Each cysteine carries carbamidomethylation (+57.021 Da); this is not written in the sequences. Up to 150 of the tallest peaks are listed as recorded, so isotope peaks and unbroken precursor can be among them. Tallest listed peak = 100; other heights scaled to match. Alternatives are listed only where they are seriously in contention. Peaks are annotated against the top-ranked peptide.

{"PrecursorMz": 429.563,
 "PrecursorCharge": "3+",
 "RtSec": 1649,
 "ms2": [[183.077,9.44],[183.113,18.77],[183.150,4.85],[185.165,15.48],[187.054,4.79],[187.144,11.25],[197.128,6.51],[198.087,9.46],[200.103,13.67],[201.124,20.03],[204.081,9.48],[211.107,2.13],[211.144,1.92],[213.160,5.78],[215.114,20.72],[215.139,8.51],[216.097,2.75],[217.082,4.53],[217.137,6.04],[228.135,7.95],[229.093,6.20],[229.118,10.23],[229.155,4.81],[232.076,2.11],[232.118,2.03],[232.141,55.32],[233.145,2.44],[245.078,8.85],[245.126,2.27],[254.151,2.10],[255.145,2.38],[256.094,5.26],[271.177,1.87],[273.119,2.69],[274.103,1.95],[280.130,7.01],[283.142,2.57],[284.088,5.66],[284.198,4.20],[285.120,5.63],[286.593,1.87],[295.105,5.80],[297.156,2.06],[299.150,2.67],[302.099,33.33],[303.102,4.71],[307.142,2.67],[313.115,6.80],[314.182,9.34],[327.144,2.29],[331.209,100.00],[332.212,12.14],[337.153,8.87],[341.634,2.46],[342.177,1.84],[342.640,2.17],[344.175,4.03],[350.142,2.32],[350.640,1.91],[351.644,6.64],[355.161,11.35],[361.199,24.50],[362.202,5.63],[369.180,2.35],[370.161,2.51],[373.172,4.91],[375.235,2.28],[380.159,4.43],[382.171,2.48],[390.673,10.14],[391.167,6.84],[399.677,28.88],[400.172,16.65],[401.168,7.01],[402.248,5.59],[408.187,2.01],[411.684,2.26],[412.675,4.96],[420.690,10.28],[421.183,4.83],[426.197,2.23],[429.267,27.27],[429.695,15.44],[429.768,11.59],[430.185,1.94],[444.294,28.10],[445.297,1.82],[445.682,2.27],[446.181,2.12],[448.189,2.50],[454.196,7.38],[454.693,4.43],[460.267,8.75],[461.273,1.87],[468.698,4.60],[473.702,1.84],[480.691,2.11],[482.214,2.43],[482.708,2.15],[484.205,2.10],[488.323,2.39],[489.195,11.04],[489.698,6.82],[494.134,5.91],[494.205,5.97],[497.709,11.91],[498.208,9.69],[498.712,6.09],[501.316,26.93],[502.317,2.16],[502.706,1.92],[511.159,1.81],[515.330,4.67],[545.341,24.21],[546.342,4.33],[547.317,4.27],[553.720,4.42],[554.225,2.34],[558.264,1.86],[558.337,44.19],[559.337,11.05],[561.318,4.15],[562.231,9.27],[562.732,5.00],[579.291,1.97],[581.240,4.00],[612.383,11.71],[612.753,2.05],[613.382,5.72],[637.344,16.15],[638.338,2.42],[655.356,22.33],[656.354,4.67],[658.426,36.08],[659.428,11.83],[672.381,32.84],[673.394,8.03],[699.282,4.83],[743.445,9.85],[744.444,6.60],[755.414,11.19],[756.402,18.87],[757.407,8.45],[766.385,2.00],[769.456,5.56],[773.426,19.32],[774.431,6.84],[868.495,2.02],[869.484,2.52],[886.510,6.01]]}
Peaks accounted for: y2 +GR 232.141, y3 +V 331.209, y4 +L 444.294, y5 +G 501.316, y6 +G 558.337, y7 +N 672.381, y8 +T 773.426, y9 +L 886.510, b3 +GDE 302.099, b4 +V 401.168, y2-NH3 215.114, y3-NH3 314.182, y7-NH3 655.356, y8-H2O 755.414, y8-NH3 756.402, y9-H2O 868.495, y9-NH3 869.484, b3-H2O 284.088, a3 274.103, a4 373.172, int. VL-CO 185.165, int. LT-CO 187.144, int. LT-H2O 197.128, int. TN-H2O 198.087, int. EV-CO 201.124, int. EV-H2O 211.107, int. VL 213.160, int. LT 215.139, int. TN 216.097, int. DE-CO 217.082, int. GGL 228.135, int. NGG 229.093, int. EV 229.118, int. DE 245.078, int. TNG 273.119, int. NGGL 342.177, y2 13C 233.145, b3 13C 303.102, y3 13C 332.212, y4 13C 445.297, y5 13C 502.317, y6 13C 559.337, y7-NH3 13C 656.354, y8-NH3 13C 757.407, y8 13C 774.431
Candidate sequences: {"GDEVLTNGGLVGR": "confident, 99%"}
Elemental formula: C53H91N17O20; Calculated mass: 1285.6626 Da; Observed mass: 1285.667 Da

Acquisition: The sample: organism: Escherichia coli prey with Bdellovibrio bacteriovorus predator; strain: B. bacteriovorus HD100 Δbd0875 on E. coli S17-1; material: empty bdelloplasts enriched by Percoll gradient; genotype: predator deletion of bd0875 (MIDAS adhesin). Proteolytic enzyme: trypsin. Data were collected with HCD fragmentation on Q Exactive.